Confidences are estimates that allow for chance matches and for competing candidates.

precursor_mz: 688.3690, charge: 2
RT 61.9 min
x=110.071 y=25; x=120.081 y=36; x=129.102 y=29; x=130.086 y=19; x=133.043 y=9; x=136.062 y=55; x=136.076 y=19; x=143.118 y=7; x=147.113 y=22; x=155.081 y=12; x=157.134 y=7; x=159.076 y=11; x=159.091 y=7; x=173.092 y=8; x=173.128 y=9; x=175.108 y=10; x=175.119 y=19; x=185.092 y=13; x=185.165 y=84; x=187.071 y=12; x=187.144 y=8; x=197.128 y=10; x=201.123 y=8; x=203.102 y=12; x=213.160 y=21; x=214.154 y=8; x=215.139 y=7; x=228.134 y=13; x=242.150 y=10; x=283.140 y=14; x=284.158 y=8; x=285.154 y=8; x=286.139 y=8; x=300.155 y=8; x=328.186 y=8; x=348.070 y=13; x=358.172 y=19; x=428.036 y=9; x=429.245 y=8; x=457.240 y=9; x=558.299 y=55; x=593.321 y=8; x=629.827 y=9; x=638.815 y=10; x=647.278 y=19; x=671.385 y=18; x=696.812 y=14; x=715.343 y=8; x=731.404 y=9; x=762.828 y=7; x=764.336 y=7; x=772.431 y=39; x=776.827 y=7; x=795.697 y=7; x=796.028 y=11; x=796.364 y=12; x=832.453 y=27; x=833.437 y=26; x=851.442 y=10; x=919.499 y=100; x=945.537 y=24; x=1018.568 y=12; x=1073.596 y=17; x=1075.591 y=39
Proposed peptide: ATQGVFTLPANTR
Estimated probability: 99%
Lower-ranked matches: none
Monoisotopic mass: 1374.7256 Da
Matched intensity: 36%
Bonds covered: 8 of 12
Species: Pseudomonas aeruginosa
Precursor neutral mass: 1374.723 Da
Residues the ladder does not order: A1-T2, P9-T12
Labelled peaks:
y8	919.499
y5	558.299
y10	1075.591
y7	772.431
F immonium	120.081
y1	175.119
b4	358.172
y6	671.385
b3-H2O	283.140
b2-H2O	155.081
y9	1018.568
b5	457.240
y11-H2O^2+	593.321
b2	173.092
a5	429.245
internal QGV	285.154

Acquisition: The sample was sourced from Pseudomonas aeruginosa PAO1. Proteins were digested with trypsin. Which instrument and fragmentation? Q Exactive HF and HCD.